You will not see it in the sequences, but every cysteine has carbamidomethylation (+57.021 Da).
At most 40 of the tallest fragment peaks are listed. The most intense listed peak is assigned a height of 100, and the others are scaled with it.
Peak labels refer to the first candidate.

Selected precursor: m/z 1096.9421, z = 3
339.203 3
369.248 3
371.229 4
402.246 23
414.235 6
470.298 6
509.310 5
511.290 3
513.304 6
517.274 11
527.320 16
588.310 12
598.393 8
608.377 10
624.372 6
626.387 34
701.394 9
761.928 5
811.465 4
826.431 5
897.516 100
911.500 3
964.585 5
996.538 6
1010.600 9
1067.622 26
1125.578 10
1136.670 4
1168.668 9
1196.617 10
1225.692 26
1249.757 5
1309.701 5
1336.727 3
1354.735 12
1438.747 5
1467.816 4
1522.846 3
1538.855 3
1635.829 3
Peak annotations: 402.246 (y4) | 517.274 (y5 +D) | 588.310 (y6 +A) | 701.394 (y7 +I) | 897.516 (y9 +PV) | 1010.600 (y10 +I) | 1067.622 (y11 +G) | 1168.668 (y12 +T) | 1225.692 (y13 +G) | 1354.735 (y14 +E) | 1467.816 (y15 +L) | 1538.855 (y16 +A) | 371.229 (b4) | 470.298 (b5 +V) | 527.320 (b6 +G) | 626.387 (b7 +V) | 964.585 (b10 +PQI) | 1136.670 (b12 +TA) | 1249.757 (b13 +I) | 1522.846 (b16 +SDA) | 1336.727 (y14-H2O) | 509.310 (b6-H2O) | 608.377 (b7-H2O) | 598.393 (a7) | 339.203 (int. PQI) | 414.235 (int. QITA) | 511.290 (int. PQITA) | 624.372 (int. PQITAI)
Proposed sequence: IVTGVGVPQITAISDAVEALEGTGIPVIADGGIR, almost certain
Formula: C145H246N38O48; Monoisotopic mass: 3287.7977 Da; Precursor error: +2.1 ppm; Matched intensity: 85%; Backbone bonds with an ion: 20 of 33; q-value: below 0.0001; Protein match: Inosine-5'-monophosphate dehydrogenase (guaB, A0A6L9JFE6); Residues: 309-342; Protein's organism: Photorhabdus laumondii; Measured neutral mass: 3287.804 Da

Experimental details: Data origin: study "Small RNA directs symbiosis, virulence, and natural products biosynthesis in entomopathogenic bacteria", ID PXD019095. The material is from Photorhabdus laumondii. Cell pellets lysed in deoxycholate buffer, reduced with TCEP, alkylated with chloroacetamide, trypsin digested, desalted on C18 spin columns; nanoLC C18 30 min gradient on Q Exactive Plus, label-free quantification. The sample was digested using trypsin.